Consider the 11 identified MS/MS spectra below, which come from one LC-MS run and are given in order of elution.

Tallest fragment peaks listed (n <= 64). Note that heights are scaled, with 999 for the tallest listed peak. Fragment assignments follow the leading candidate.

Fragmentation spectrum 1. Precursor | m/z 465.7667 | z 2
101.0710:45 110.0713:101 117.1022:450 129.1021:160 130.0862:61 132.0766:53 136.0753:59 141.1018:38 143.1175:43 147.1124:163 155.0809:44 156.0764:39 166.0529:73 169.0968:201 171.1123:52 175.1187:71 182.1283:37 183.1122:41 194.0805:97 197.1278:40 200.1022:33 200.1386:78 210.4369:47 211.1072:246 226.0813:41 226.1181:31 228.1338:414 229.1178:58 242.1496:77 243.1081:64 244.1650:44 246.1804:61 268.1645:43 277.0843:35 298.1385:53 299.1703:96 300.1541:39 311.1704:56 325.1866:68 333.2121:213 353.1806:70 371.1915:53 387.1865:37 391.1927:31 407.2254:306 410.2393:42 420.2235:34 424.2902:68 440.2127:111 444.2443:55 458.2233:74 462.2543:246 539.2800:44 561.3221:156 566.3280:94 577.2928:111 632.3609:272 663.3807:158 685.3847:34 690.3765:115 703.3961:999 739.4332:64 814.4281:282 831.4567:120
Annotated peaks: [(703.40, "y7"), (228.13, "b2"), (407.23, "y8-H2O++"), (814.43, "y8-NH3"), (632.36, "y6"), (211.11, "b2-NH3"), (462.25, "y4"), (333.21, "y3"), (147.11, "y1"), (129.10, "y1-H2O"), (561.32, "y5"), (831.46, "y8"), (299.17, "b3"), (200.14, "a2"), (242.15, "internal AAV"), (353.18, "b4-NH3"), (130.09, "y1-NH3"), (246.18, "y2"), (229.12, "internal VE"), (444.24, "y4-H2O"), (371.19, "internal AAVE"), (171.11, "internal AV"), (101.07, "imm(Q)"), (143.12, "internal AV-CO"), (300.15, "internal AVE"), (387.19, "internal AVES"), (685.38, "y7-H2O"), (200.10, "internal QA")]
Interpretation: VQAAVESVK (prob. 99%)
Mods: none
Bonds covered: 8 of 8
Precursor neutral mass: 929.519 Da

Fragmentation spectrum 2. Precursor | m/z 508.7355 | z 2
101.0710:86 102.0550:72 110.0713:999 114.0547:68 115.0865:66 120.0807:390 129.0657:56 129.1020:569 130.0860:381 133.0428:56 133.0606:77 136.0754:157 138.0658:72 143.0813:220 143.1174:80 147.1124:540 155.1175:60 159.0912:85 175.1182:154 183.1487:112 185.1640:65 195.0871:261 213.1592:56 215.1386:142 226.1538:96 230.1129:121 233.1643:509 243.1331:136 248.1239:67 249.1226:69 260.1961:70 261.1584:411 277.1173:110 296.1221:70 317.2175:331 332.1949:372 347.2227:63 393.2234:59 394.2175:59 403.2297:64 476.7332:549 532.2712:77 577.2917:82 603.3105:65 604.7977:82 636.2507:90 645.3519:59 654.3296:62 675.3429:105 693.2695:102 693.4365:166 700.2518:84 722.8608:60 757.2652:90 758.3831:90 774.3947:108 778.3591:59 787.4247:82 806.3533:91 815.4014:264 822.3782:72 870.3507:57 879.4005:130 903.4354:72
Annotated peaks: [(110.07, "imm(H)"), (129.10, "y1-H2O"), (476.73, "precursor-CH4SO++"), (147.11, "y1"), (130.09, "y1-NH3"), (317.22, "y3"), (815.40, "y8-CH4SO"), (195.09, "b2"), (879.40, "y8"), (675.34, "y6"), (693.27, "b7-CH4SO"), (806.35, "b8-CH4SO"), (636.25, "b6-CH4SO"), (758.38, "y7-CH4SO"), (757.27, "b7"), (159.09, "imm(W)"), (700.25, "b6"), (822.38, "y7"), (260.20, "y2"), (870.35, "b8")]
Interpretation: HGM[Oxidation]WGDGLK (prob. 99%)
Mods: oxidation on M3
Bonds covered: 6 of 8
Precursor neutral mass: 1015.456 Da

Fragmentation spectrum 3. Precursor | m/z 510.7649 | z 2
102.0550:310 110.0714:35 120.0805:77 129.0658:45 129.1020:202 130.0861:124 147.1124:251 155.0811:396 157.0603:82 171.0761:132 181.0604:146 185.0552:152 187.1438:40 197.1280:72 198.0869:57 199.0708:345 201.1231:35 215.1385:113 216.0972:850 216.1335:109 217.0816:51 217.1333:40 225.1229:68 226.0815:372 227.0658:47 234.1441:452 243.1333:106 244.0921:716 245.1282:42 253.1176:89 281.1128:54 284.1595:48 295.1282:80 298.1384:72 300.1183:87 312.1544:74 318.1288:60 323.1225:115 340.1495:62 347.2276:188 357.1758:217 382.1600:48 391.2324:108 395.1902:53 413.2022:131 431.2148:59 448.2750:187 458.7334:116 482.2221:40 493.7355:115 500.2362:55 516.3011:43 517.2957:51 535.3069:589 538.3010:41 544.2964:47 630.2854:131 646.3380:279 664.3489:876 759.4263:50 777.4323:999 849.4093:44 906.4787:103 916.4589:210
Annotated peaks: [(777.43, "y7"), (664.35, "y6"), (216.10, "a2"), (244.09, "b2"), (535.31, "y5"), (234.14, "y2"), (226.08, "b2-H2O"), (199.07, "internal ES-H2O"), (102.06, "imm(E)"), (646.34, "y6-H2O"), (147.11, "y1"), (357.18, "b3"), (129.10, "y1-H2O"), (347.23, "y3"), (448.28, "y4"), (130.09, "y1-NH3"), (215.14, "internal TL"), (216.13, "y2-H2O"), (243.13, "internal EL"), (906.48, "y8"), (300.12, "internal EST-H2O"), (197.13, "internal TL-H2O"), (225.12, "internal EL-H2O"), (340.15, "b3-NH3"), (318.13, "internal EST"), (431.21, "internal LEST"), (517.30, "y5-H2O"), (217.08, "internal ES"), (759.43, "y7-H2O"), (227.07, "b2-NH3"), (187.14, "internal TL-CO"), (201.12, "internal LS")]
Interpretation: NELESTLSK (prob. 99%)
Mods: none
Bonds covered: 8 of 8
Precursor neutral mass: 1019.515 Da

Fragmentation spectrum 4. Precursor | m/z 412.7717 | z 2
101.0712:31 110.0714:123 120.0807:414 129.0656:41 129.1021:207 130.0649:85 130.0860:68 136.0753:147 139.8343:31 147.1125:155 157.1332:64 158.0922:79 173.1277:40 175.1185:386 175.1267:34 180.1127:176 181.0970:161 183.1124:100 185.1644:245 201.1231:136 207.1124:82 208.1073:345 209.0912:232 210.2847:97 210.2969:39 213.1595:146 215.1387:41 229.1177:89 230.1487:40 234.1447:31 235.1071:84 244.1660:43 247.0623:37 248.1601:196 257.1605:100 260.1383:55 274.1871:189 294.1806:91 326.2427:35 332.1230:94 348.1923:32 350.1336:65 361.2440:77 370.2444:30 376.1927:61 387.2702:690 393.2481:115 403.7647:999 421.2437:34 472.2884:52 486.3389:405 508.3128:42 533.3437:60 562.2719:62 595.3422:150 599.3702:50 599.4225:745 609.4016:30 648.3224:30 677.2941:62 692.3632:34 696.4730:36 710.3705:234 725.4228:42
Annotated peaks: [(403.76, "precursor-H2O++"), (599.42, "y5"), (387.27, "y3"), (486.34, "y4"), (175.12, "y1"), (208.11, "b2-H2O"), (185.16, "internal LV-CO"), (209.09, "b2-NH3"), (274.19, "y2"), (213.16, "internal LV"), (257.16, "y2-NH3"), (158.09, "y1-NH3"), (533.34, "b5-H2O"), (696.47, "y6"), (326.24, "internal LVI"), (421.24, "b4-NH3"), (101.07, "a1"), (370.24, "y3-NH3")]
Interpretation: QPLVIVR (prob. 99%)
Mods: none
Bonds covered: 6 of 6
Precursor neutral mass: 823.529 Da

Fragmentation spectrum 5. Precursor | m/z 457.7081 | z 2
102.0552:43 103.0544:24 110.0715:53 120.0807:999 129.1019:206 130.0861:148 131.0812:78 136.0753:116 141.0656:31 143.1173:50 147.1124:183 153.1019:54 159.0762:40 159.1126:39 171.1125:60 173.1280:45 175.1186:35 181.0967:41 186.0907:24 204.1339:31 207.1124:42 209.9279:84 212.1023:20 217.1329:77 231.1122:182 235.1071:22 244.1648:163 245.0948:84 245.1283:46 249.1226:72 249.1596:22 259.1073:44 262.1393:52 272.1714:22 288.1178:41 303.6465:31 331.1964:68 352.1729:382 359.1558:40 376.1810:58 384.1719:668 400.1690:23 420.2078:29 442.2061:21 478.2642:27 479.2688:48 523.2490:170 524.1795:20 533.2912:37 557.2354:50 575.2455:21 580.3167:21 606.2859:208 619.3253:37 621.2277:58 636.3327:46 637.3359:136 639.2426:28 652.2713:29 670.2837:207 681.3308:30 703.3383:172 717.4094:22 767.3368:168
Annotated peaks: [(120.08, "imm(F)"), (384.17, "y6++"), (352.17, "y6-CH4SO++"), (606.29, "y5-CH4SO"), (670.28, "y5"), (129.10, "y1-H2O"), (147.11, "y1"), (703.34, "y6-CH4SO"), (523.25, "y4"), (767.34, "y6"), (130.09, "y1-NH3"), (245.09, "internal PM[Oxidation]"), (217.13, "a2"), (621.23, "internal PM[Oxidation]FND"), (376.18, "y3"), (262.14, "y2"), (245.13, "b2"), (359.16, "y3-NH3"), (652.27, "y5-H2O"), (524.18, "internal M[Oxidation]FND")]
Interpretation: FPM[Oxidation]FNDK (prob. 99%)
Mods: oxidation on M3
Bonds covered: 6 of 6
Precursor neutral mass: 913.402 Da

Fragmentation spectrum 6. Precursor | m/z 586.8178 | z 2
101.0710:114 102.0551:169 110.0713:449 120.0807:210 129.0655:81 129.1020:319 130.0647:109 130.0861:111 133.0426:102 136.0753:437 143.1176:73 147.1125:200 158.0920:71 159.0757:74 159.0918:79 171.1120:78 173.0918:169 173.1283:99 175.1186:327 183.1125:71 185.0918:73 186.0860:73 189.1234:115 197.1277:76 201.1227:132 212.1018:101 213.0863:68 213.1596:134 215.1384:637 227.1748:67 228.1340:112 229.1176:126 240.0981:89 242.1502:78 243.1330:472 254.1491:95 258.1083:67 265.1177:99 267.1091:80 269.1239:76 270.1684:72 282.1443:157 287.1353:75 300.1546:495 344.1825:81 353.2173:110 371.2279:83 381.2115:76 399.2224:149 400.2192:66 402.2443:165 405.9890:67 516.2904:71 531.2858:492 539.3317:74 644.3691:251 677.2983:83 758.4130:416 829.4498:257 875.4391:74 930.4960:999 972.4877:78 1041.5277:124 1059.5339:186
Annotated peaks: [(930.50, "y8"), (215.14, "a2"), (531.29, "y4"), (243.13, "b2"), (758.41, "y6"), (175.12, "y1"), (829.45, "y7"), (644.37, "y5"), (1059.53, "y9"), (173.09, "internal TA"), (102.06, "imm(E)"), (402.24, "y3"), (1041.53, "y9-H2O"), (228.13, "internal NI"), (344.18, "b3"), (269.12, "internal TAN-H2O"), (287.14, "internal TAN"), (186.09, "internal AN"), (158.09, "y1-NH3"), (400.22, "internal TANI")]
Interpretation: IETANIEINR (prob. 99%)
Mods: none
Bonds covered: 8 of 9
Precursor neutral mass: 1171.621 Da

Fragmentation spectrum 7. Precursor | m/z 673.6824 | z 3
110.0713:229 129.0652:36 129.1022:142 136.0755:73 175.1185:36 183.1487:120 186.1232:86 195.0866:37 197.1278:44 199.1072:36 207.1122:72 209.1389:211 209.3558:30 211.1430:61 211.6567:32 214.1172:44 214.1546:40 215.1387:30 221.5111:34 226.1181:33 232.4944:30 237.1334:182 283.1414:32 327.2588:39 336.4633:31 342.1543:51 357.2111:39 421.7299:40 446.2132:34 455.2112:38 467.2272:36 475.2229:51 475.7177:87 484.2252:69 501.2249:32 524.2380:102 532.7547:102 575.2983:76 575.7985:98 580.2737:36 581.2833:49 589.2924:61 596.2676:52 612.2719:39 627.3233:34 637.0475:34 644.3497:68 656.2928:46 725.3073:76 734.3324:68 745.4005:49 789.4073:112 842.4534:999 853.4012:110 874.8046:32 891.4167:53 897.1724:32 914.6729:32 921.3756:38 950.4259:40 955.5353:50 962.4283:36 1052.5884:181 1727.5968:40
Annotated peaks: [(842.45, "y7"), (110.07, "imm(H)"), (209.14, "a2"), (237.13, "b2"), (1052.59, "y9"), (183.15, "internal PL-CO"), (853.40, "b7"), (524.24, "b9-NH3++"), (532.75, "b9++"), (475.72, "b8-NH3++"), (725.31, "b6"), (484.23, "b8++"), (644.35, "y5"), (211.14, "internal PL"), (589.29, "b10++"), (596.27, "b5"), (475.22, "b8-H2O++"), (955.54, "y8"), (745.40, "y6"), (421.73, "y7++"), (950.43, "b8-NH3"), (467.23, "b4"), (199.11, "internal PT"), (175.12, "y1"), (627.32, "y5-NH3"), (226.12, "internal PQ"), (501.22, "internal EEKN")]
Interpretation: HVETEEKNPLPTPQMLR (prob. 99%)
Mods: none
Bonds covered: 11 of 16
Precursor neutral mass: 2018.025 Da

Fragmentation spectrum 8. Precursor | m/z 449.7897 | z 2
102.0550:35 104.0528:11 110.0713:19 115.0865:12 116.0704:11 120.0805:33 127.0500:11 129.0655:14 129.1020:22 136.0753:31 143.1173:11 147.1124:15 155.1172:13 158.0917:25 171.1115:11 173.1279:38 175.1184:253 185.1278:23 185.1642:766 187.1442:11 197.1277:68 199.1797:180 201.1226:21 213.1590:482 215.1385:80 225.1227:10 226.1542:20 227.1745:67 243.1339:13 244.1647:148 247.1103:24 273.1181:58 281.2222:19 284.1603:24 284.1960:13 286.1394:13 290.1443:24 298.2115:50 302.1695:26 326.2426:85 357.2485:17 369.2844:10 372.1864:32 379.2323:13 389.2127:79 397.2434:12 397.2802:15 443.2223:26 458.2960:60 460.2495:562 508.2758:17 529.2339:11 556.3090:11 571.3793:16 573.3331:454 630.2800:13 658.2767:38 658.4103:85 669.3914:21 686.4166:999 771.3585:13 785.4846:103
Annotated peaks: [(686.42, "y6"), (185.16, "a2"), (460.25, "y4"), (213.16, "b2"), (573.33, "y5"), (175.12, "y1"), (199.18, "internal LI-CO"), (785.48, "y7"), (326.24, "b3"), (389.21, "y3"), (227.17, "internal LI"), (273.12, "y2-NH3"), (298.21, "internal LIA"), (372.19, "y3-NH3"), (443.22, "y4-NH3"), (158.09, "y1-NH3"), (290.14, "y2"), (185.13, "internal IA"), (669.39, "y6-NH3"), (397.28, "internal VLIA"), (284.20, "internal IAV"), (286.14, "internal AVD"), (143.12, "internal AV-CO"), (556.31, "y5-NH3"), (171.11, "internal AV")]
Interpretation: LVLIAVDR (prob. 99%)
Mods: none
Bonds covered: 7 of 7
Precursor neutral mass: 897.565 Da

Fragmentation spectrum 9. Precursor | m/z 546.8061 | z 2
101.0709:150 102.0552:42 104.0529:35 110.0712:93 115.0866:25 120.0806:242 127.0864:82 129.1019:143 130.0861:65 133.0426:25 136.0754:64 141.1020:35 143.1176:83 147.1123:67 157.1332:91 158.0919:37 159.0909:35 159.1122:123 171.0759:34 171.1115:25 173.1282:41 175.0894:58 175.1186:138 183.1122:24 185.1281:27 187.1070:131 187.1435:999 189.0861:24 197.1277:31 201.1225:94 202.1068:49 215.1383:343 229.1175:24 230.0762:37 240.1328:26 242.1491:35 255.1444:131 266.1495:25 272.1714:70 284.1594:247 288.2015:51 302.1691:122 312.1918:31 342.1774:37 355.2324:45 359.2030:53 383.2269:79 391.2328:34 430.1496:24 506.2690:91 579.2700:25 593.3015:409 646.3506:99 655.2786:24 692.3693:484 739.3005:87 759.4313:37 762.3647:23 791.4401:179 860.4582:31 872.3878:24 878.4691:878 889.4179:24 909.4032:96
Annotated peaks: [(187.14, "a2"), (878.47, "y8"), (692.37, "y6"), (593.30, "y5"), (215.14, "b2"), (284.16, "b3-H2O"), (120.08, "imm(F)"), (791.44, "y7"), (175.12, "y1"), (255.14, "y2-NH3"), (187.11, "internal SV"), (159.11, "internal SV-CO"), (302.17, "b3"), (201.12, "internal LS"), (506.27, "y4"), (383.23, "b4-H2O"), (272.17, "y2"), (359.20, "y3"), (173.13, "internal LS-CO"), (158.09, "y1-NH3"), (342.18, "y3-NH3"), (860.46, "y8-H2O"), (197.13, "b2-H2O"), (183.11, "internal LS-H2O")]
Interpretation: TLSVVSFSPR (prob. 99%)
Mods: none
Bonds covered: 8 of 9
Precursor neutral mass: 1091.598 Da

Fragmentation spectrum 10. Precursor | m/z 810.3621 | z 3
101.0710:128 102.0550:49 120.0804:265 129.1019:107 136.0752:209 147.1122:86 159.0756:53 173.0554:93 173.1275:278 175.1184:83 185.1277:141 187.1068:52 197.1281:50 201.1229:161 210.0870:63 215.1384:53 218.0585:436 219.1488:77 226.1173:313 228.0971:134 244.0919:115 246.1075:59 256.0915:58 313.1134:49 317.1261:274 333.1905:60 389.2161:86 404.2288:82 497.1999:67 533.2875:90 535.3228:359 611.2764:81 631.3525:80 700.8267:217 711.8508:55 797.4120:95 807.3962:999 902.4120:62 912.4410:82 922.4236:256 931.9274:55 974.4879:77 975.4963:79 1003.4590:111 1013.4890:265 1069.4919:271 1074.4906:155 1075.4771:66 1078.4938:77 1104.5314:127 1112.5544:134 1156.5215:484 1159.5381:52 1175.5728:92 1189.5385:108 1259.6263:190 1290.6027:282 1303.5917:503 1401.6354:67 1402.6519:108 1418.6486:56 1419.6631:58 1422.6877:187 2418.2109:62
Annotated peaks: [(535.32, "y4"), (1069.49, "y19-H2O++"), (120.08, "imm(F)"), (1013.49, "y8"), (136.08, "imm(Y)"), (1259.63, "y10"), (1422.69, "y11"), (1112.55, "y9"), (129.10, "y1-H2O"), (797.41, "y6"), (173.06, "b2"), (389.22, "internal PYK"), (147.11, "y1"), (912.44, "y7"), (1078.49, "y19++"), (246.11, "a3"), (256.09, "b3-H2O"), (711.85, "y11++"), (313.11, "b4-H2O")]
Interpretation: DGTGSSSSNDVYFVTDFDPYKK (prob. 90%)
Mods: none
Bonds covered: 10 of 21
Precursor neutral mass: 2428.064 Da

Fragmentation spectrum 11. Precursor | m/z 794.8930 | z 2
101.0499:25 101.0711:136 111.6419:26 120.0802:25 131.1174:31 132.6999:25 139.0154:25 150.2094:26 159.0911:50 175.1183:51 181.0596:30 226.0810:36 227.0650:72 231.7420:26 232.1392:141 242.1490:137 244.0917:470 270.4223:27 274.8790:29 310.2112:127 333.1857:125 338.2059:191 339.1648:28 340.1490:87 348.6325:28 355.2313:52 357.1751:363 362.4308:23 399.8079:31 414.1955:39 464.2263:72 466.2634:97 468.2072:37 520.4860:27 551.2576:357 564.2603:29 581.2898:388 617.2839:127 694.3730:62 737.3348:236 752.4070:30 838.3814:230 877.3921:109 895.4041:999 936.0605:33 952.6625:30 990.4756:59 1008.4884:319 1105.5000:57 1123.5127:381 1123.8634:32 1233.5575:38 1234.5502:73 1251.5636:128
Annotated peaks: [(895.40, "y8"), (244.09, "internal QD"), (581.29, "b5"), (1123.51, "y10"), (357.18, "internal IQD"), (551.26, "y5"), (1008.49, "y9"), (737.33, "y6"), (838.38, "y7"), (338.21, "b3"), (232.14, "y2"), (242.15, "internal IQ"), (101.07, "imm(Q)"), (1251.56, "y11"), (310.21, "a3"), (617.28, "y11-H2O++"), (333.19, "y3"), (877.39, "y8-H2O"), (466.26, "b4"), (1234.55, "y11-NH3"), (464.23, "y4"), (694.37, "b6"), (990.48, "y9-H2O"), (1105.50, "y10-H2O"), (355.23, "internal LIQ"), (175.12, "y1"), (159.09, "imm(W)"), (414.20, "internal QDLG"), (1233.56, "y11-H2O"), (564.26, "b5-NH3")]
Interpretation: [Gln->pyro-Glu]-QLIQDLGTWSMTGR (prob. 99%)
Mods: cyclisation to pyroglutamate on the N-terminus
Bonds covered: 11 of 13
Precursor neutral mass: 1587.771 Da

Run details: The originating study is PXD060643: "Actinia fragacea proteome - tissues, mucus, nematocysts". This sample is of Actinia fragacea origin. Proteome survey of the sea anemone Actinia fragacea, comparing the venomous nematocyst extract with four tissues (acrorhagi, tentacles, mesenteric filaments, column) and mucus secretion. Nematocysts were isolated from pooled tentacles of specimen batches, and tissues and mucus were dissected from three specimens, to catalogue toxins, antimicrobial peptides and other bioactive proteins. The sample: extract: SDT buffer protein extract, trypsin digest. Digestion of the proteins employed trypsin. Data were collected on Q Exactive HF.